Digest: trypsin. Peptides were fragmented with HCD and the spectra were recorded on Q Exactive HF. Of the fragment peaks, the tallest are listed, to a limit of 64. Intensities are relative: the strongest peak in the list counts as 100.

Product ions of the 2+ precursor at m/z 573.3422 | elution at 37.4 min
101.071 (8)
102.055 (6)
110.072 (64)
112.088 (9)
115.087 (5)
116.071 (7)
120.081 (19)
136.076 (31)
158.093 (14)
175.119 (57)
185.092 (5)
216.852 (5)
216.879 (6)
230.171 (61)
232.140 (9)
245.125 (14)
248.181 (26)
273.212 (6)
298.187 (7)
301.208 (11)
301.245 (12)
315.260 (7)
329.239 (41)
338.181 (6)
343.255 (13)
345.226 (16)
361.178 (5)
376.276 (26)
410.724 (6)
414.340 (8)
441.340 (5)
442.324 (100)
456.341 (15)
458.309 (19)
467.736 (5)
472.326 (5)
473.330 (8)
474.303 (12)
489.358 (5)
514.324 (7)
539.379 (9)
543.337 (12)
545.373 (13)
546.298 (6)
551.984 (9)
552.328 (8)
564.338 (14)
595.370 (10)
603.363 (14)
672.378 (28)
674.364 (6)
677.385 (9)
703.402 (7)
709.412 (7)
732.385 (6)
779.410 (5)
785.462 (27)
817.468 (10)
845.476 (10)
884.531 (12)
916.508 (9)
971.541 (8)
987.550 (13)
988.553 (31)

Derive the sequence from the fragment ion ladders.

The 2+ precursor at m/z 573.3422 corresponds to a neutral mass of 1144.670 Da.

y fragments, read from the C-terminus, starting with one water and one proton (19.018):
y1 175.119: +156.101 = R
y(n) 474.303: +299.184 = an open gap
y(n) 732.385: +258.082 = a gap consistent with E + E
y(n) 845.476: +113.091 = L/I
Taking the last y ion from MH+ leaves 300.20 = A with the terminal +229.16

Take a proton (1.007) as the start and read the b series from the N-terminus:
b1 301.208: +300.201 = A with the terminal +229.16
b3 543.337: +242.129 = possibly E + L/I
b4 672.378: +129.041 = E
b5 785.462: +113.084 = L/I
b6 884.531: +99.069 = V
Spacing between the final b ion and MH+ minus water: 243.14 = possibly R + S

b 543.337 plus y 732.385 differs from the neutral mass plus two protons by 129.04 = E
b 884.531 plus y 175.119 differs from the neutral mass plus two protons by 87.03 = S

The peptide assignment is (+229.16)-ALEELVSR, for which the calculated mass is 1144.665 Da. The mass differences alone cannot distinguish L from I.

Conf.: almost certain, 99%
Identified fragments: 102.055 E immonium, 112.088 R-17 immonium, 158.093 y1-17, 175.119 y1, 230.171 cleaved tag, 245.125 y2-17, 273.212 a1, 301.208 b1, 474.303 y4, 543.337 b3, 564.338 prec-18^2, 672.378 b4, 732.385 y6, 785.462 b5, 845.476 y7, 884.531 b6